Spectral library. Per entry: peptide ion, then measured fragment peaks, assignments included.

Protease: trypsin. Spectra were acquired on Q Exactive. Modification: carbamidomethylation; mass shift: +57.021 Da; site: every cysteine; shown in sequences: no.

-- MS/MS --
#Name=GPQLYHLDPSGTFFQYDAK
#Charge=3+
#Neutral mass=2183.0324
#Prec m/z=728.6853
mz,relative abundance,Annotation
155.082,471,b2
157.097,252,internal-PS-CO
159.077,111,internal-GT
159.092,202,
165.102,83,
169.133,93,
171.113,270,
172.108,121,
175.119,234,
183.113,76,
183.149,88,
185.092,329,internal-PS
197.129,250,
199.181,105,
200.140,105,y2-H2O
201.123,199,y2-NH3
213.087,74,internal-DP
218.150,1000,y2
221.129,263,
226.119,511,internal-PQ
245.077,76,
251.150,204,internal-HL
267.149,215,
273.135,86,internal-YH-CO
276.134,369,internal-FQ
283.140,366,b3
284.103,72,
301.130,430,internal-YH
325.150,251,
326.134,83,
332.160,126,
333.176,403,y3
348.167,83,
366.177,280,internal-HLD
368.230,80,a4
396.224,120,b4
407.155,79,internal-QYD
414.213,286,internal-LYH
496.240,749,y4
525.245,100,
529.241,522,internal-YHLD
559.287,100,b5
606.288,200,y5-H2O
607.273,122,y5-NH3
624.299,316,y5
642.325,434,
696.345,233,b6
737.368,96,
753.356,289,y6-H2O
771.367,921,y6
781.434,91,a7
808.408,189,
809.430,221,b7
918.437,417,y7
924.459,545,b8
1001.546,104,
1042.629,191,
1076.504,245,y9
1098.595,105,
1163.536,80,y10
1164.537,177,
1242.579,233,y11-H2O
1260.592,392,y11
1267.613,91,
Match confidence: 99%

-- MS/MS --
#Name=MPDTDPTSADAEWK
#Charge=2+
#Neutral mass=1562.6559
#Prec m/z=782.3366
mz,relative abundance,Annotation
110.072,89,
113.736,95,
116.834,49,
129.102,355,y1-H2O
129.406,83,
130.086,126,y1-NH3
136.076,122,
140.348,56,
146.743,48,
147.113,230,y1
159.092,450,imm(W)
159.330,47,
165.622,47,
172.286,66,
172.290,50,
181.097,251,
183.445,56,
185.092,111,internal-PD-CO
190.919,51,
191.779,51,
201.106,243,a2
202.196,58,
204.235,53,
204.873,278,
204.879,479,
213.087,634,internal-PD
229.100,94,b2
240.633,51,
247.852,52,
251.797,55,
291.164,65,
296.124,78,internal-PDT-H2O
301.151,50,
304.344,78,
314.135,311,internal-PDT
316.166,92,y2-NH3
333.192,425,y2
344.128,108,b3
411.151,208,
429.162,583,internal-PDTD
447.572,58,
472.204,70,internal-PTSAD
484.204,58,
490.869,50,
508.045,55,
509.508,50,
533.273,285,y4
542.192,98,b5-H2O
560.202,281,b5
616.040,61,
648.298,70,y5
672.283,214,
693.711,55,
806.369,78,y7
907.413,71,y8
1004.471,1000,y9
1047.074,76,
1114.272,56,
1119.494,106,y10
1220.546,93,y11
1335.565,107,y12
1336.570,108,y12 M+1
1551.120,62,
Match confidence: 99%

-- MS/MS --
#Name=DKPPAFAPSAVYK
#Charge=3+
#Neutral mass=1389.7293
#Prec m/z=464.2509
mz,relative abundance,Annotation
101.071,43,
102.056,54,
110.072,83,
116.071,48,
120.081,1000,imm(F)
126.055,19,
129.103,405,y1-H2O
130.087,91,y1-NH3
136.076,154,imm(Y)
138.055,19,
141.102,48,internal-PA-CO
143.118,20,
147.113,166,y1
157.097,51,
157.134,60,
159.113,34,
166.087,24,
167.082,97,
169.097,42,internal-PA
175.119,65,
178.053,51,
185.165,20,
191.118,48,
197.128,18,
201.124,49,
204.085,82,
204.092,103,
204.096,58,
204.100,18,
212.140,19,
225.025,18,
226.119,22,b2-H2O
233.165,22,
234.124,23,
238.119,87,internal-APS-H2O
242.187,42,
244.129,42,b2
256.129,189,internal-APS
258.145,48,internal-SAV
260.197,53,
266.150,99,internal-PPA
310.176,148,y2
327.166,23,internal-APSA
327.202,89,
332.687,23,y6++
355.197,127,internal-PSAV
361.025,92,
409.245,62,y3
413.218,65,internal-PPAF
431.086,45,
484.256,43,internal-PPAFA
490.266,24,
492.246,80,b5-NH3
509.273,152,b5
518.261,20,internal-PSAVY
529.310,41,
559.325,38,
567.314,90,y5
569.309,21,
639.314,86,b6-NH3
656.341,158,b6
664.367,297,y6
699.415,23,
735.404,49,y7
Match confidence: 99%

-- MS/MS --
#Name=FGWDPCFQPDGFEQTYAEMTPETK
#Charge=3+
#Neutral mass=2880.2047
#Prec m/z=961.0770
mz,relative abundance,Annotation
203.338,40,
203.607,47,
211.144,54,
213.087,57,internal-DP
213.124,47,
227.103,81,internal-PE
230.150,39,y2-H2O
231.099,41,internal-ET
231.758,37,
235.108,52,internal-YA
248.161,321,y2
258.091,179,internal-PC
270.109,160,internal-PDG
279.220,46,
282.007,36,
285.087,54,
328.150,152,internal-TPE
333.193,53,
359.134,65,internal-GWD
405.160,168,internal-PCF
422.185,49,
474.237,46,
474.256,1000,y4
496.255,67,
506.204,158,b4
533.218,189,internal-PCFQ
546.220,63,internal-PDGFE
575.303,80,y5
601.058,40,
615.519,44,
643.426,39,
674.279,144,internal-PDGFEQ
694.353,91,
706.346,91,y6
745.298,54,internal-PCFQPD
757.316,47,
835.385,173,y7
885.366,40,
906.426,374,y8
910.357,67,b7
1016.513,44,
1038.412,223,b8
1044.792,44,
1069.486,155,y9
1121.041,45,
1170.533,63,y10
1171.537,153,
1227.705,44,
1307.525,61,b11
1347.085,46,
1427.636,50,y12
1528.374,41,
2024.701,54,
2173.769,57,
Match confidence: 99%

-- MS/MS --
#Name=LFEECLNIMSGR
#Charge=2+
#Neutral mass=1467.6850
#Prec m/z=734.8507
mz,relative abundance,Annotation
102.056,111,imm(E)
104.053,163,imm(M)
110.072,173,
113.743,38,
120.081,1000,imm(F)
129.102,220,
133.043,86,imm(C(cam))
136.076,172,
141.102,56,
147.113,55,
158.092,40,y1-NH3
169.097,161,
171.113,38,
173.092,41,
173.129,560,
175.119,301,y1
186.124,106,
197.129,41,
201.123,245,
215.115,39,y2-NH3
215.139,101,
229.119,47,
232.141,125,y2
233.165,862,a2
243.134,56,
249.123,57,internal-FE-CO
261.160,325,b2
263.139,47,
273.119,45,
277.119,153,internal-FE
284.161,54,
302.171,42,
304.342,146,
319.172,190,y3
355.198,46,
390.202,54,b3
401.113,106,
435.202,95,
450.213,338,y4
548.286,50,
563.297,159,y5
650.398,51,
651.401,90,
660.314,39,y6-NH3
677.340,355,y6
748.400,47,
749.468,86,
750.470,124,
790.424,239,y7
811.358,99,
848.533,45,
849.448,139,
893.348,45,
950.455,291,y8
963.560,47,
964.562,154,
996.519,109,
1053.538,162,
1079.498,347,y9
1095.603,99,
1166.639,117,
1197.591,166,
1208.540,441,y10
1267.690,184,
Match confidence: 99%